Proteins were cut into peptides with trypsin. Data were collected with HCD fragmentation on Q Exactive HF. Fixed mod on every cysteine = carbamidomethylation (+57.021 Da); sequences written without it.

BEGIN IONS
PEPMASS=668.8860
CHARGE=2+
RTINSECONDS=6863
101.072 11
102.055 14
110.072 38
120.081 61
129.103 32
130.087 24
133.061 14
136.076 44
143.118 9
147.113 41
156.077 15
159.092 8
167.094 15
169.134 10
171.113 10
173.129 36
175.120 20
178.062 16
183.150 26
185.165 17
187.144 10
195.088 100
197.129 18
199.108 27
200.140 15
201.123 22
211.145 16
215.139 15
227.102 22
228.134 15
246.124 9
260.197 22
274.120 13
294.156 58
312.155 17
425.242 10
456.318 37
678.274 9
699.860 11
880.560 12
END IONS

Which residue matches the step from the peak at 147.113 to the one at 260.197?
With a residue mass of 113.084, leucine or isoleucine (L/I) matches the gap of 113.084.

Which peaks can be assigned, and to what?
147.113: y(1) +K
260.197: y(2) +L
456.318: y(4) +PV
195.088: b(2) +GH
294.156: b(3) +V
129.103: y(1)-H2O
130.087: y(1)-NH3
167.094: a(2)
169.134: PV-CO internal
183.150: LP-CO internal
197.129: PV internal
211.145: LP internal
312.155: PDV internal
425.242: PDVL internal
110.072: imm. H
136.076: imm. Y

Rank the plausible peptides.
GHVYPDVLPVLK (99%)